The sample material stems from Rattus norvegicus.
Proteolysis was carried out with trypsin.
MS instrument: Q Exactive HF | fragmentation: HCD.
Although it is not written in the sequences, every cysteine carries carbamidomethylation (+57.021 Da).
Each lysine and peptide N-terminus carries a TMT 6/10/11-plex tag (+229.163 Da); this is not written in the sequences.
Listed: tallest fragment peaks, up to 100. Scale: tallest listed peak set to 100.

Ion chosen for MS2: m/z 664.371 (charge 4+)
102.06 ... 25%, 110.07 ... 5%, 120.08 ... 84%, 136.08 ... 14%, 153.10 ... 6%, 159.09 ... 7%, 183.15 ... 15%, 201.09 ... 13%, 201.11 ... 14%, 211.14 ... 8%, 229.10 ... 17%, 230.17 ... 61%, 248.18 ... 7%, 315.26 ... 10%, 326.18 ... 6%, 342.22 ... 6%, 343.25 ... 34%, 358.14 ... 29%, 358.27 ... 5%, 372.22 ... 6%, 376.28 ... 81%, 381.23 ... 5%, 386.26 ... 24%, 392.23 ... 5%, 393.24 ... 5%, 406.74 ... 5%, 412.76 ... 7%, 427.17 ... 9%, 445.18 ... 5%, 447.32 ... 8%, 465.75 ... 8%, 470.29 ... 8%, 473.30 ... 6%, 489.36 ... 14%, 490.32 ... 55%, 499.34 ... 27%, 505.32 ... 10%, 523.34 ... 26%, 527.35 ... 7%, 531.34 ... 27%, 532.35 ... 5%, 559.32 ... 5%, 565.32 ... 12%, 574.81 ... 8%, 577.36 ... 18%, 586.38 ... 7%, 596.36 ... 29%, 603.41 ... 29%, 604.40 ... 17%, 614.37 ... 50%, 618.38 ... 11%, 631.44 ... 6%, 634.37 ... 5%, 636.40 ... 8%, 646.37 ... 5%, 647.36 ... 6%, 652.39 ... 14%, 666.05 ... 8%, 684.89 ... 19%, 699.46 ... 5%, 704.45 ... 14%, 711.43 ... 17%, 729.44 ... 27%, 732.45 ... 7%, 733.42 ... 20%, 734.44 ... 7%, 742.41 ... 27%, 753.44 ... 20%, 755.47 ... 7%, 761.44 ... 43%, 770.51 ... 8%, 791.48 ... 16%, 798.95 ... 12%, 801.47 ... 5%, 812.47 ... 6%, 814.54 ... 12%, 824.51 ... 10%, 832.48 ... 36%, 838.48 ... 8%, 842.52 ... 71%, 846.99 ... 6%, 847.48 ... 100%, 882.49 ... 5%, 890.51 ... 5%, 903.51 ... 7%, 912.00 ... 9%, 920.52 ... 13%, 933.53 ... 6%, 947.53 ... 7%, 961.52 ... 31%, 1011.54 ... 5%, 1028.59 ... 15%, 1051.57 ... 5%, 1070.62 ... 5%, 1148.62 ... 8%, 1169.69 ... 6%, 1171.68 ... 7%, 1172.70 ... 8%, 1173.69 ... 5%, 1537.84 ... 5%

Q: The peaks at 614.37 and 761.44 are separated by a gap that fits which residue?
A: A difference of 147.07 is observed; it matches phenylalanine (F), residue mass 147.07.

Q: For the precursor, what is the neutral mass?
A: M = (m/z − 1.00728) × 4 = 2653.455 Da.

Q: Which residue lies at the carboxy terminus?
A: K, that is, lysine.

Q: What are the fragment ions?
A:
376.28 y1
523.34 y2
652.39 y3
753.44 y4
882.49 y5
684.89 y7 2+
742.41 y8 2+
798.95 y9 2+
847.48 y10 2+
565.32 y10 3+
912.00 y11 2+
947.53 y12 2+
343.25 b1
527.35 b3
614.37 b4
761.44 b5
832.48 b6
961.52 b7
358.27 y1-H2O
634.37 y3-H2O
838.48 y10-H2O 2+
596.36 b4-H2O
315.26 a1
499.34 a3
933.53 a7
183.15 internal PL-CO
201.09 internal AE
211.14 internal PL
102.06 immonium E
120.08 immonium F
230.17 tag ion

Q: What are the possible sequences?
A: LPSSFAEPLDKEETEFK
Match probability: 99%

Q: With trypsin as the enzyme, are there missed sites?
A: 1, after K11.